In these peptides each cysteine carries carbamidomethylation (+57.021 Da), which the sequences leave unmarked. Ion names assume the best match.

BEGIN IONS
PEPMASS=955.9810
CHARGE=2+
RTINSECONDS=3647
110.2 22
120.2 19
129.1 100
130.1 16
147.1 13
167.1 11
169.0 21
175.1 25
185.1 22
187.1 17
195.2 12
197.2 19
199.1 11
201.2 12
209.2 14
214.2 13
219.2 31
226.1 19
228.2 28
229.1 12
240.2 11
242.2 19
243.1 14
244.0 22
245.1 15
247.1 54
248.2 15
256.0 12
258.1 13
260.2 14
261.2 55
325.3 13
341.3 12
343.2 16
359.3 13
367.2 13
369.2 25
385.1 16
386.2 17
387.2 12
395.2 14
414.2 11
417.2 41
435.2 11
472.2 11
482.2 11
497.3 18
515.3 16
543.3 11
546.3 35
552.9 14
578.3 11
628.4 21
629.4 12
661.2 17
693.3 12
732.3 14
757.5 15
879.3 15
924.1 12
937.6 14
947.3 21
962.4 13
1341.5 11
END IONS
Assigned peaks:
mz,ion
147.1,y1
261.2,y2
417.2,y4
546.3,y5
661.2,y6
732.3,y7
879.3,y8
242.2,b2
343.2,b3
414.2,b4
515.3,b5
628.4,b6
757.5,b7
129.1,y1-H2O
325.3,b3-H2O
497.3,b5-H2O
214.2,a2
386.2,a4
120.2,immonium F
Possible identities:
* KLTATLEQM[Oxidation]FADEGVNK (confidence 99%)
Modified residues: oxidation on M9
Calculated monoisotopic mass: 1909.9455 Da
Precursor mass error: +1.0 ppm
Measured neutral mass: 1909.947 Da

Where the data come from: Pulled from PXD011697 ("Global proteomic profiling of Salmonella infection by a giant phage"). Species of origin: Salmonella phage SPN3US. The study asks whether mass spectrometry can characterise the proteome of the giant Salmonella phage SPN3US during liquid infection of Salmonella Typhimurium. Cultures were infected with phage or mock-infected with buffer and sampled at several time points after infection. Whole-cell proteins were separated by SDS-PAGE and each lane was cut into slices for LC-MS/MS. Sample conditions: material: cells; medium: M9CA medium with glucose. Protein digestion was performed with trypsin. Note that the instrument was Orbitrap Fusion Lumos. Expect fragment mass errors of up to 0.5 m/z.